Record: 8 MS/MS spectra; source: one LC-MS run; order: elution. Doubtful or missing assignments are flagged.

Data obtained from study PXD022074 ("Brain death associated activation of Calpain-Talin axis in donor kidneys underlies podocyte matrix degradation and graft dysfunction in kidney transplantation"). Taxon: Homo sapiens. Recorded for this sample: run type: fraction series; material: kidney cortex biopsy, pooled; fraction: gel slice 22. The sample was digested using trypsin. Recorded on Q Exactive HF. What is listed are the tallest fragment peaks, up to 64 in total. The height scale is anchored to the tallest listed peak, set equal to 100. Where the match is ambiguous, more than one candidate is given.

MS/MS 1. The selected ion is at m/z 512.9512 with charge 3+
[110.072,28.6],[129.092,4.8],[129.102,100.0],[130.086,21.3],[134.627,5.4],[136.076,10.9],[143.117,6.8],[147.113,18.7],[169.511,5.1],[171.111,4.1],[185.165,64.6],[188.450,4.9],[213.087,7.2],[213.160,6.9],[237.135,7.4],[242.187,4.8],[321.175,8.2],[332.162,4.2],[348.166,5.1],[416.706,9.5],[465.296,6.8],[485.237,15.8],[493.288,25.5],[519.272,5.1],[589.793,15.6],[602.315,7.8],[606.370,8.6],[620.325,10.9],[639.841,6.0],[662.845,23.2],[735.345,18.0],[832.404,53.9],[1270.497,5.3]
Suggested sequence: VLKQVHPDTGIS(fo)SK
Estimated confidence: 30%
Runners-up: VLKQVHPDTGISS(fo)K (confidence 30%); VLKQVHPDT(fo)GISSK (confidence 25%); none of these (confidence 15%)
The fragments leave the site open.
Fragment assignments, taking the likeliest candidate:
[110.072,28.6] <Imm-H>,[129.092,4.8] <unassigned>,[129.102,100.0] <y1-H2O>,[130.086,21.3] <y1-NH3>,[134.627,5.4] <unassigned>,[136.076,10.9] <unassigned>,[143.117,6.8] <internal-GI-CO>,[147.113,18.7] <y1>,[169.511,5.1] <unassigned>,[171.111,4.1] <internal-GI>,[185.165,64.6] <a2>,[188.450,4.9] <unassigned>,[213.087,7.2] <internal-PD>,[213.160,6.9] <b2>,[237.135,7.4] <internal-VH>,[242.187,4.8] <internal-LK>,[321.175,8.2] <unassigned>,[332.162,4.2] <unassigned>,[348.166,5.1] <unassigned>,[416.706,9.5] <y8^2>,[465.296,6.8] <unassigned>,[485.237,15.8] <y9^2>,[493.288,25.5] <internal-KQVH>,[519.272,5.1] <y5>,[589.793,15.6] <y11-H2O^2>,[602.315,7.8] <y6-H2O>,[606.370,8.6] <unassigned>,[620.325,10.9] <y6>,[639.841,6.0] <unassigned>,[662.845,23.2] <y12^2>,[735.345,18.0] <y7>,[832.404,53.9] <y8>,[1270.497,5.3] <unassigned>

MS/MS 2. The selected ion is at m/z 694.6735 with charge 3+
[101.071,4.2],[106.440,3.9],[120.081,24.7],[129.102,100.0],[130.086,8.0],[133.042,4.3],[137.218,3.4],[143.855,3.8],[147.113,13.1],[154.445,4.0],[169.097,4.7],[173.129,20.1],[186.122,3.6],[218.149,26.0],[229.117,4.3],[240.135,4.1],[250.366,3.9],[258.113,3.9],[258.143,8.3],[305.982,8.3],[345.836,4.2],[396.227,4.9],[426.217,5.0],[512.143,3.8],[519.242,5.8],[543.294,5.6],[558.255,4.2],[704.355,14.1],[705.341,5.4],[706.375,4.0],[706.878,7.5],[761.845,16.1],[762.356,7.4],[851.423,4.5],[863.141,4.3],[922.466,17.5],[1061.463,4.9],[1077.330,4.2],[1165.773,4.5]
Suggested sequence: KVFANPEDC(cam)VAFGKGEN(deam)AK
Estimated confidence: 90%
Runners-up: none found
Modified residues: carbamidomethylation on C9 and deamidation on N17 | Molecular formula: C91H140N24O30S | Explained intensity: 65% | Bonds covered: 8 of 18 | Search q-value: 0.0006 | Organism: Homo sapiens
Fragment assignments:
[101.071,4.2] <unassigned>,[106.440,3.9] <unassigned>,[120.081,24.7] <Imm-F>,[129.102,100.0] <y1-H2O>,[130.086,8.0] <y1-NH3>,[133.042,4.3] <Imm-C(cam)>,[137.218,3.4] <unassigned>,[143.855,3.8] <unassigned>,[147.113,13.1] <y1>,[154.445,4.0] <unassigned>,[169.097,4.7] <unassigned>,[173.129,20.1] <unassigned>,[186.122,3.6] <unassigned>,[218.149,26.0] <y2>,[229.117,4.3] <unassigned>,[240.135,4.1] <unassigned>,[250.366,3.9] <unassigned>,[258.113,3.9] <unassigned>,[258.143,8.3] <unassigned>,[305.982,8.3] <unassigned>,[345.836,4.2] <unassigned>,[396.227,4.9] <unassigned>,[426.217,5.0] <y8^2>,[512.143,3.8] <unassigned>,[519.242,5.8] <y5>,[543.294,5.6] <b5-NH3>,[558.255,4.2] <unassigned>,[704.355,14.1] <y7>,[705.341,5.4] <unassigned>,[706.375,4.0] <unassigned>,[706.878,7.5] <unassigned>,[761.845,16.1] <y14^2>,[762.356,7.4] <unassigned>,[851.423,4.5] <y8>,[863.141,4.3] <unassigned>,[922.466,17.5] <y9>,[1061.463,4.9] <b9>,[1077.330,4.2] <unassigned>,[1165.773,4.5] <unassigned>

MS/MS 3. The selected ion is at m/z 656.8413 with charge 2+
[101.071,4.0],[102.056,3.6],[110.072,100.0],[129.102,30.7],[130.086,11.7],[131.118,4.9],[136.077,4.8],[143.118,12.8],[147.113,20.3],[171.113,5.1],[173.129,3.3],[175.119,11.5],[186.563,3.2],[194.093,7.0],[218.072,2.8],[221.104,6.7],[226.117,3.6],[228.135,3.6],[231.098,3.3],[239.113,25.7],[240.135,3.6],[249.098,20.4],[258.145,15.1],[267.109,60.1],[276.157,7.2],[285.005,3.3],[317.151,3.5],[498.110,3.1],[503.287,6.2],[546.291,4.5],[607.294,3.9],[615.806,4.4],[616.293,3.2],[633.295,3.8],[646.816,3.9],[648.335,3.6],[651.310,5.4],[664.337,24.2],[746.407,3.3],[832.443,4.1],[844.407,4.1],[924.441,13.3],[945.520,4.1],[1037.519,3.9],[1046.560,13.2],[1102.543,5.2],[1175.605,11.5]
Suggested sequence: HETLTS(fo)LNLEK
Estimated confidence: 55%
Runners-up: HETLT(fo)SLNLEK (confidence 30%); none of these (confidence 15%)
The fragments leave the site open.
Organism: Homo sapiens
Fragment assignments, taking the likeliest candidate:
[101.071,4.0] <unassigned>,[102.056,3.6] <Imm-E>,[110.072,100.0] <Imm-H>,[129.102,30.7] <y1-H2O>,[130.086,11.7] <y1-NH3>,[131.118,4.9] <unassigned>,[136.077,4.8] <unassigned>,[143.118,12.8] <unassigned>,[147.113,20.3] <y1>,[171.113,5.1] <unassigned>,[173.129,3.3] <unassigned>,[175.119,11.5] <unassigned>,[186.563,3.2] <unassigned>,[194.093,7.0] <unassigned>,[218.072,2.8] <unassigned>,[221.104,6.7] <unassigned>,[226.117,3.6] <unassigned>,[228.135,3.6] <internal-LN>,[231.098,3.3] <internal-ET>,[239.113,25.7] <a2>,[240.135,3.6] <unassigned>,[249.098,20.4] <b2-H2O>,[258.145,15.1] <y2-H2O>,[267.109,60.1] <b2>,[276.157,7.2] <y2>,[285.005,3.3] <unassigned>,[317.151,3.5] <unassigned>,[498.110,3.1] <unassigned>,[503.287,6.2] <y4>,[546.291,4.5] <unassigned>,[607.294,3.9] <unassigned>,[615.806,4.4] <unassigned>,[616.293,3.2] <unassigned>,[633.295,3.8] <unassigned>,[646.816,3.9] <unassigned>,[648.335,3.6] <p-NH3^2>,[651.310,5.4] <unassigned>,[664.337,24.2] <unassigned>,[746.407,3.3] <unassigned>,[832.443,4.1] <y7>,[844.407,4.1] <unassigned>,[924.441,13.3] <b8>,[945.520,4.1] <y8>,[1037.519,3.9] <b9>,[1046.560,13.2] <y9>,[1102.543,5.2] <unassigned>,[1175.605,11.5] <y10>

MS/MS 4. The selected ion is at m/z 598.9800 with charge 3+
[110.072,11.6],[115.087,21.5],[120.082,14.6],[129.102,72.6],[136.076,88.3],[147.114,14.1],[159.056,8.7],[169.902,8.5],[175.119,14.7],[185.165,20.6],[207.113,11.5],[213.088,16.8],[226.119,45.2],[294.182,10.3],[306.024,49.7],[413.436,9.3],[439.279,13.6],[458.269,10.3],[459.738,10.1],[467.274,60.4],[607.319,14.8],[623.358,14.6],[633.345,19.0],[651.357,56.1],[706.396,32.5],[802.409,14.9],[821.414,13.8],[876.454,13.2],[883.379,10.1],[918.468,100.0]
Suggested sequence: RGPGVPSPQPDVTMLSR selected as M+1
Estimated confidence: 85%
Runners-up: none of these (confidence 15%)
Modified residues: none | Molecular formula: C76H128N24O24S | Explained intensity: 53% | Bonds covered: 7 of 16 | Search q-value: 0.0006 | Organism: Homo sapiens
Fragment assignments:
[110.072,11.6] <unassigned>,[115.087,21.5] <unassigned>,[120.082,14.6] <unassigned>,[129.102,72.6] <unassigned>,[136.076,88.3] <unassigned>,[147.114,14.1] <unassigned>,[159.056,8.7] <unassigned>,[169.902,8.5] <unassigned>,[175.119,14.7] <y1>,[185.165,20.6] <unassigned>,[207.113,11.5] <unassigned>,[213.088,16.8] <internal-PD>,[226.119,45.2] <internal-PQ>,[294.182,10.3] <unassigned>,[306.024,49.7] <unassigned>,[413.436,9.3] <unassigned>,[439.279,13.6] <a5>,[458.269,10.3] <unassigned>,[459.738,10.1] <y8^2>,[467.274,60.4] <b5>,[607.319,14.8] <y5>,[623.358,14.6] <a7>,[633.345,19.0] <b7-H2O>,[651.357,56.1] <b7>,[706.396,32.5] <y6>,[802.409,14.9] <unassigned>,[821.414,13.8] <y7>,[876.454,13.2] <b9>,[883.379,10.1] <unassigned>,[918.468,100.0] <y8>

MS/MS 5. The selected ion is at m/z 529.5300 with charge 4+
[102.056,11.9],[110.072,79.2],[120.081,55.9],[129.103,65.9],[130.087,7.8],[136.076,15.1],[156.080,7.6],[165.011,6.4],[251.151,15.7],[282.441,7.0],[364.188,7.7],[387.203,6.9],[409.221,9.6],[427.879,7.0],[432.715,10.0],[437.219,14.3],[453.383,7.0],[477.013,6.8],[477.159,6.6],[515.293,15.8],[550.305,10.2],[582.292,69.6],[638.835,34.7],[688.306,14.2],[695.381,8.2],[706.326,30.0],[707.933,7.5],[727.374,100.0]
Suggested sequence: EMSKTFIIGELHPDDRPK selected as M+2
Estimated confidence: 90%
Runners-up: none found
Modified residues: none | Molecular formula: C93H149N25O29S | Explained intensity: 80% | Bonds covered: 6 of 17 | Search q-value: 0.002 | Organism: Homo sapiens
Fragment assignments:
[102.056,11.9] <a1>,[110.072,79.2] <Imm-H>,[120.081,55.9] <Imm-F>,[129.103,65.9] <y1-H2O>,[130.087,7.8] <y1-NH3>,[136.076,15.1] <unassigned>,[156.080,7.6] <unassigned>,[165.011,6.4] <unassigned>,[251.151,15.7] <internal-LH>,[282.441,7.0] <unassigned>,[364.188,7.7] <y6^2>,[387.203,6.9] <unassigned>,[409.221,9.6] <unassigned>,[427.879,7.0] <unassigned>,[432.715,10.0] <y7^2>,[437.219,14.3] <unassigned>,[453.383,7.0] <unassigned>,[477.013,6.8] <unassigned>,[477.159,6.6] <unassigned>,[515.293,15.8] <y4>,[550.305,10.2] <unassigned>,[582.292,69.6] <y10^2>,[638.835,34.7] <y11^2>,[688.306,14.2] <unassigned>,[695.381,8.2] <y12^2>,[706.326,30.0] <b6-H2O>,[707.933,7.5] <unassigned>,[727.374,100.0] <y6>

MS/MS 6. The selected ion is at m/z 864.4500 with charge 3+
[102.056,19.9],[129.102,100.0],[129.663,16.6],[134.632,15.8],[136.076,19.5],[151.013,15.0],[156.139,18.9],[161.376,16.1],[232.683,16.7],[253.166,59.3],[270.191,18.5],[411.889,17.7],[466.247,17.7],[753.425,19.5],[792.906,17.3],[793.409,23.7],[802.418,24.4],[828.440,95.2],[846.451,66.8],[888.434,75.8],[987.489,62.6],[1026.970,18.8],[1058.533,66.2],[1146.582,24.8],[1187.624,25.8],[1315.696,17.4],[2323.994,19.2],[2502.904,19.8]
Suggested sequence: LRPGSIETYEQEKAVFQFYQR selected as M+2
Estimated confidence: 90%
Runners-up: none found
Modified residues: none | Molecular formula: C118H177N31O35 | Explained intensity: 48% | Bonds covered: 8 of 20 | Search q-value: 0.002 | Organism: Homo sapiens
Fragment assignments:
[102.056,19.9] <Imm-E>,[129.102,100.0] <unassigned>,[129.663,16.6] <unassigned>,[134.632,15.8] <unassigned>,[136.076,19.5] <Imm-Y>,[151.013,15.0] <unassigned>,[156.139,18.9] <unassigned>,[161.376,16.1] <unassigned>,[232.683,16.7] <unassigned>,[253.166,59.3] <b2-NH3>,[270.191,18.5] <b2>,[411.889,17.7] <unassigned>,[466.247,17.7] <y3>,[753.425,19.5] <b7>,[792.906,17.3] <b14-H2O^2>,[793.409,23.7] <b14-NH3^2>,[802.418,24.4] <unassigned>,[828.440,95.2] <unassigned>,[846.451,66.8] <unassigned>,[888.434,75.8] <y6>,[987.489,62.6] <y7>,[1026.970,18.8] <unassigned>,[1058.533,66.2] <y8>,[1146.582,24.8] <b10>,[1187.624,25.8] <unassigned>,[1315.696,17.4] <y10>,[2323.994,19.2] <unassigned>,[2502.904,19.8] <unassigned>

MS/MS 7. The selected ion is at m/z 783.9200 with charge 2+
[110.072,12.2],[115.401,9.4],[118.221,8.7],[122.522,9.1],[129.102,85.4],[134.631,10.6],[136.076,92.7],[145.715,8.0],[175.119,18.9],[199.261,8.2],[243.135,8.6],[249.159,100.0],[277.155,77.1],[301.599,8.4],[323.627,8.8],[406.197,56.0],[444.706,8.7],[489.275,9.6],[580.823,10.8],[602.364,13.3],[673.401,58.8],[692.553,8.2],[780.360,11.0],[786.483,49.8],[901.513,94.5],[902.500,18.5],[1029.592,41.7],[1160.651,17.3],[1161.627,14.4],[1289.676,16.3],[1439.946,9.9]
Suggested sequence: YLEMKDIAINISR selected as M+1
Estimated confidence: 99%
Runners-up: none found
Modified residues: none | Molecular formula: C69H116N18O21S | Explained intensity: 75% | Bonds covered: 9 of 12 | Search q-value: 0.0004 | Organism: Homo sapiens
Fragment assignments:
[110.072,12.2] <unassigned>,[115.401,9.4] <unassigned>,[118.221,8.7] <unassigned>,[122.522,9.1] <unassigned>,[129.102,85.4] <unassigned>,[134.631,10.6] <unassigned>,[136.076,92.7] <Imm-Y>,[145.715,8.0] <unassigned>,[175.119,18.9] <y1>,[199.261,8.2] <unassigned>,[243.135,8.6] <internal-LE>,[249.159,100.0] <a2>,[277.155,77.1] <b2>,[301.599,8.4] <unassigned>,[323.627,8.8] <unassigned>,[406.197,56.0] <b3>,[444.706,8.7] <unassigned>,[489.275,9.6] <y4>,[580.823,10.8] <y10^2>,[602.364,13.3] <y5>,[673.401,58.8] <y6>,[692.553,8.2] <unassigned>,[780.360,11.0] <b6>,[786.483,49.8] <y7>,[901.513,94.5] <y8>,[902.500,18.5] <unassigned>,[1029.592,41.7] <y9>,[1160.651,17.3] <y10>,[1161.627,14.4] <unassigned>,[1289.676,16.3] <y11>,[1439.946,9.9] <unassigned>

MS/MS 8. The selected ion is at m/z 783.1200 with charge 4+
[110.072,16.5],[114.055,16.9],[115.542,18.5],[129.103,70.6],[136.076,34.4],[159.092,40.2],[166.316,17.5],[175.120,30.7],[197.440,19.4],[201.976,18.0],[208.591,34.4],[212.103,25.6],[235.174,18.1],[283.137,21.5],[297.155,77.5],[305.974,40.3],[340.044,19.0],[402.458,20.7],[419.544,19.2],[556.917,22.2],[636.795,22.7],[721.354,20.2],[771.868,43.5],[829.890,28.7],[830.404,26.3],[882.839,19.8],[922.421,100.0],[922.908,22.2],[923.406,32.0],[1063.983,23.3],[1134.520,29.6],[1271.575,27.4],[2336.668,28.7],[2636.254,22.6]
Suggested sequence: LDPAQVYASGPNAWDTAVHDASEEYKHR selected as M+2
Estimated confidence: 40%
Runners-up: LDPAQVYASGPN(deam)AWDTAVHDASEEYKHR selected as M+1 (confidence 20%); none of these (confidence 40%)
The 1 Da shift has two readings: isotope or deamidation.
Fragment assignments, taking the likeliest candidate:
[110.072,16.5] <Imm-H>,[114.055,16.9] <unassigned>,[115.542,18.5] <unassigned>,[129.103,70.6] <unassigned>,[136.076,34.4] <Imm-Y>,[159.092,40.2] <Imm-W>,[166.316,17.5] <unassigned>,[175.120,30.7] <y1>,[197.440,19.4] <unassigned>,[201.976,18.0] <unassigned>,[208.591,34.4] <unassigned>,[212.103,25.6] <unassigned>,[235.174,18.1] <unassigned>,[283.137,21.5] <unassigned>,[297.155,77.5] <internal-PAQ>,[305.974,40.3] <unassigned>,[340.044,19.0] <unassigned>,[402.458,20.7] <unassigned>,[419.544,19.2] <unassigned>,[556.917,22.2] <unassigned>,[636.795,22.7] <unassigned>,[721.354,20.2] <y12^2>,[771.868,43.5] <y13^2>,[829.890,28.7] <unassigned>,[830.404,26.3] <unassigned>,[882.839,19.8] <unassigned>,[922.421,100.0] <y15^2>,[922.908,22.2] <unassigned>,[923.406,32.0] <unassigned>,[1063.983,23.3] <unassigned>,[1134.520,29.6] <y9>,[1271.575,27.4] <y10>,[2336.668,28.7] <unassigned>,[2636.254,22.6] <unassigned>